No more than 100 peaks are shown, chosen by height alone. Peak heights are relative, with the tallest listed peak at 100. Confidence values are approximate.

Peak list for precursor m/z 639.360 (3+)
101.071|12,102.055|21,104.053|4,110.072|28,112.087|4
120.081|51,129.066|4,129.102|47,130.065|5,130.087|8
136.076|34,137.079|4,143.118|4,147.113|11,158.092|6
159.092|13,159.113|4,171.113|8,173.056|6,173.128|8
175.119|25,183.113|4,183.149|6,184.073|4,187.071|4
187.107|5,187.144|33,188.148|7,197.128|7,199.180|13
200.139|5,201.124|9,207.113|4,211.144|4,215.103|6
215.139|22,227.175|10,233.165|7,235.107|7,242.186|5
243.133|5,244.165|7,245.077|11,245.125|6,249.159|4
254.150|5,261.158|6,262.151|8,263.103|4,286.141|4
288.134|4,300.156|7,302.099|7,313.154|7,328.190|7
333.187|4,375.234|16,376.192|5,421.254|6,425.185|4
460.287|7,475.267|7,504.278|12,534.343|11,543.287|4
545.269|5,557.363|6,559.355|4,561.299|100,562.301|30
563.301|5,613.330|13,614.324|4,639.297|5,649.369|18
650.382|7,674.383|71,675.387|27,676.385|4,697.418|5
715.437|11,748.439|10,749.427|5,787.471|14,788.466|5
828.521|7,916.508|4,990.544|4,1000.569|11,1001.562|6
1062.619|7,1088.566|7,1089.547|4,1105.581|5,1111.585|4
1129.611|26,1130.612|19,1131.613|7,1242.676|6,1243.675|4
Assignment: KLTTLGTLGDEILGEISR, very high, 99%
Mods: none
Elemental formula: C83H146N22O29
Calculated monoisotopic mass: 1915.0626 Da
Intensity explained: 43%
Bond coverage: 12 of 17
Precursor neutral mass: 1915.058 Da
Residues whose order the peaks leave open: K1-L2, T3-L5, G6-T7, G9-D10
Fragment matches: 175.119 = y1+, 262.151 = y2+, 375.234 = y3+, 504.278 = y4+, 561.299 = y5+, 674.383 = y6+, 787.471 = y7+, 916.508 = y8+, 1088.566 = y10+, 242.186 = b2+, 557.363 = b5+, 715.437 = b7+, 828.521 = b8+, 1000.569 = b10+, 1129.611 = b11+, 158.092 = y1-NH3+, 245.125 = y2-NH3+, 543.287 = y5-H2O+, 697.418 = b7-H2O+, 286.141 = internal-LGD, 300.156 = internal-LGE, 302.099 = internal-GDE, 102.055 = imm(E), 112.087 = imm(R-NH3), 562.301 = y5+ 13C, 563.301 = y5+ 13C2, 675.387 = y6+ 13C, 676.385 = y6+ 13C2, 1130.612 = b11+ 13C, 1131.613 = b11+ 13C2

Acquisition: The sample was obtained from Drosophila melanogaster. enzyme=trypsin. Peptides were fragmented with HCD and the spectra were recorded on Q Exactive.